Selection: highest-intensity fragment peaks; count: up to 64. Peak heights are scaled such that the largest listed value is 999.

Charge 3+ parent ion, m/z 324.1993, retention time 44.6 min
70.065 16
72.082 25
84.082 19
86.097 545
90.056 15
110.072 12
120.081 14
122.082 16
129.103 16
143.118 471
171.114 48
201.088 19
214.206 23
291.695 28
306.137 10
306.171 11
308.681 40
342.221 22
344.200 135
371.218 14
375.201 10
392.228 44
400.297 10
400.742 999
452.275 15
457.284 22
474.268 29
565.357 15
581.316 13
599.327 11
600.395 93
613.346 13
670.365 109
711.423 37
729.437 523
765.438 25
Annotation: imm(V) = 72.082, imm(L/I) = 86.097, y1+ = 90.056, a2+ = 143.118, b2+ = 171.114, y2-H2O+ = 201.088, y6++ = 344.200, y3+ = 375.201, y7-NH3++ = 392.228, y7++ = 400.742, y8++ = 457.284, y4+ = 474.268, y5-NH3+ = 613.346, y6-NH3+ = 670.365
Assignment: GLLGRVREA
P(correct): 99%
Formula: C41H75N15O12
Intensity explained: 72%
Backbone bonds with an ion: 6 of 8
Protein match: Coiled-coil domain-containing protein 22 (CCDC22, O60826)
Residues: 619-627
Species: Homo sapiens
Measured neutral mass: 969.576 Da
Order taken from the database: G4-R5, R7-E8

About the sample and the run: Sample source (organism): Homo sapiens. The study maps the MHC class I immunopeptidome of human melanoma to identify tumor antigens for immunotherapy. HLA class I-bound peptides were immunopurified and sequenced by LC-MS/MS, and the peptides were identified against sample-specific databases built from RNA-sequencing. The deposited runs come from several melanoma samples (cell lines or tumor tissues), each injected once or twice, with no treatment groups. The sample: extract: MHC class I immunoprecipitated peptides. Digestion enzyme: none used. The peptides were measured on orbitrap.